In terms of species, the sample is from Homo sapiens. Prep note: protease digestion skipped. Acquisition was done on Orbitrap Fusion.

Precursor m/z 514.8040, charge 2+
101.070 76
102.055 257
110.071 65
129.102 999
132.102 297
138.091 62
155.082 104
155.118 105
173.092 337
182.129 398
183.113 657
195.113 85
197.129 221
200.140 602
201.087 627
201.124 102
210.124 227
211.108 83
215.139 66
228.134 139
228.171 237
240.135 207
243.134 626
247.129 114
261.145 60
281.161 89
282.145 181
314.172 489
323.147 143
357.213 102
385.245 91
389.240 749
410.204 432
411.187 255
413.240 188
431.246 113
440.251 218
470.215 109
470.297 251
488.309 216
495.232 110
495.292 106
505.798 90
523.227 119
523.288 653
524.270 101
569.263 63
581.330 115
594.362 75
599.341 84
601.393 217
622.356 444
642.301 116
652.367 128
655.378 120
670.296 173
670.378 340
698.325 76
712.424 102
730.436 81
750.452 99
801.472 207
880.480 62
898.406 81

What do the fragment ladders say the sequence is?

Neutral mass 1027.593 Da (precursor m/z 514.8040, 2+).

y ladder, read from the C-terminal end, beginning with water plus a proton (19.018):
y1 132.102: +113.084 = L/I
y2 261.145: +129.043 = E
y3 389.240: +128.095 = K
y4 488.309: +99.069 = V
y5 601.393: +113.084 = L/I
y6 730.436: +129.043 = E
y7 801.472: +71.036 = A
From the last y ion up to MH+: 227.13 = perhaps A + R, or L/I + N, or Q + V (order unknown)

These steps get as far as [227.13 Da]AELVKEL, leaving the gaps open. Any L could be I.

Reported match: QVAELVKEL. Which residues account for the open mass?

Gap 227.13 -> QV (227.127)
Calculated mass 1027.591 Da; observed 1027.593 Da.

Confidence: very strong, 99%
What each peak is: 101.070 is a1; 102.055 is imm. E; 132.102 is y1; 173.092 is int AE-CO; 200.140 is a2; 201.087 is int AE; 210.124 is b2-H2O; 211.108 is b2-NH3; 228.134 is b2; 228.171 is int VK; 243.134 is y2-H2O; 261.145 is y2; 281.161 is b3-H2O; 282.145 is b3-NH3; 314.172 is int AEL; 357.213 is int VKE; 389.240 is y3; 410.204 is b4-H2O; 411.187 is b4-NH3; 413.240 is int VAEL; 440.251 is b8-H2O²⁺; 470.297 is y4-H2O; 488.309 is y4; 505.798 is p-H2O²⁺; 523.288 is b5-H2O; 524.270 is b5-NH3; 601.393 is y5; 622.356 is b6-H2O; 712.424 is y6-H2O; 730.436 is y6; 750.452 is b7-H2O; 801.472 is y7; 880.480 is b8-NH3